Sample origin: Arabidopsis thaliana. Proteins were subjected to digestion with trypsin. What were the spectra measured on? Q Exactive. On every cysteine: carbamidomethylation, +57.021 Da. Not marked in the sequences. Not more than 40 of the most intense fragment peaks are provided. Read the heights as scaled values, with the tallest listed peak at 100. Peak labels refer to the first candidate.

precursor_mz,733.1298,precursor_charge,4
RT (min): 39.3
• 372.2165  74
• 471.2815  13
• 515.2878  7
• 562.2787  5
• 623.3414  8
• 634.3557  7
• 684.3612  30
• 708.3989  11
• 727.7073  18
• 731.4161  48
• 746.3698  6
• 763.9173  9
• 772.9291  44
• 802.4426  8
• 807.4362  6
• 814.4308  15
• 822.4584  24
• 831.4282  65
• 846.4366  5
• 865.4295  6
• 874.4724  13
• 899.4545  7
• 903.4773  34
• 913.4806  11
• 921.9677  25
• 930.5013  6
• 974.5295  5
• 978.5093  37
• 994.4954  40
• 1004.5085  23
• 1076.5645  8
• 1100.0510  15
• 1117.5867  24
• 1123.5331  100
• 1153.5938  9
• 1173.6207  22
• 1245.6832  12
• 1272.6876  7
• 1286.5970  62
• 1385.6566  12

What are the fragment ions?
{"b9(2+)": 562.2787, "y12(2+)": 623.3414, "y6": 634.3557, "b6": 684.3612, "y14(2+)": 708.3989, "y7": 731.4161, "y15-18(2+)": 763.9173, "y15(2+)": 772.9291, "y16(2+)": 822.4584, "b7": 831.4282, "y8": 846.4366, "b8": 994.4954, "y10": 1004.5085, "b19(2+)": 1100.0510, "y11": 1117.5867, "b9": 1123.5331, "y12": 1245.6832, "b10": 1286.5970, "b11": 1385.6566}

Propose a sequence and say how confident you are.
KPTDIEFYEYVEAVKLTGDPYVPAGK
Match confidence: confident
Not ruled out: -

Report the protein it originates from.
Protein EXECUTER 1, chloroplastic (EX1, Q93YW0), residues 573 to 598 (not unique: other genes encoding it, 2).

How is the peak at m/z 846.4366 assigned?
The peak at m/z 846.4366 is the ion y8, which here means the last 8 residues (DPYVPAGK), charge 1+.

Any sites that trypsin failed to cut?
1, located after K15.

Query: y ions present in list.
y6, y7, y8, y10, y11, y12, y14, y15 and y16.